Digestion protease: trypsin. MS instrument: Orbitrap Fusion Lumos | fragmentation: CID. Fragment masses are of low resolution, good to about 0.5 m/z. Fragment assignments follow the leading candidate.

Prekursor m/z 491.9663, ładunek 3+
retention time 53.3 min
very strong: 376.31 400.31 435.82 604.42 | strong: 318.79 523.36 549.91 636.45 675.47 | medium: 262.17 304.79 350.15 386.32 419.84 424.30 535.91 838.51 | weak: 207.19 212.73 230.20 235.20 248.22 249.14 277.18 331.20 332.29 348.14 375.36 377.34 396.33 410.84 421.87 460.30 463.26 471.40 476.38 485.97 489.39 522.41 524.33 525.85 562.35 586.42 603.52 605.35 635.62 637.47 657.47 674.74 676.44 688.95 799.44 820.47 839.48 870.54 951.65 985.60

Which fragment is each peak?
{"b3(2+)": 262.17, "b4(2+)": 318.79, "y1": 376.31, "y1 iso1": 377.34, "b5(2+)": 400.31, "y5-H2O(2+)": 410.84, "y5(2+)": 419.84, "b2": 424.30, "b6(2+)": 435.82, "y6(2+)": 476.38, "prec-H2O(3+)": 485.97, "b3": 523.36, "b3 iso1": 524.33, "b8(2+)": 549.91, "y3": 604.42, "y3 iso1": 605.35, "b4": 636.45, "b4 iso1": 637.47, "y4": 675.47, "y4 iso1": 676.44, "b5": 799.44, "y5": 838.51, "y5 iso1": 839.48, "b6": 870.54, "y6": 951.65, "b7": 985.60}

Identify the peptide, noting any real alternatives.
[TMT6plex]-GHVLYADIK[TMT6plex]
Confidence: confident, 99%
Next best: none

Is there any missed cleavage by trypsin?
No, none.

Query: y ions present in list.
y1, y3, y4, y5 and y6.

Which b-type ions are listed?
b2, b3, b4, b5, b6, b7 and b8.

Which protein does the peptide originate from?
Heterogeneous nuclear ribonucleoprotein M (HNRNPM, P52272), residues 677 to 685.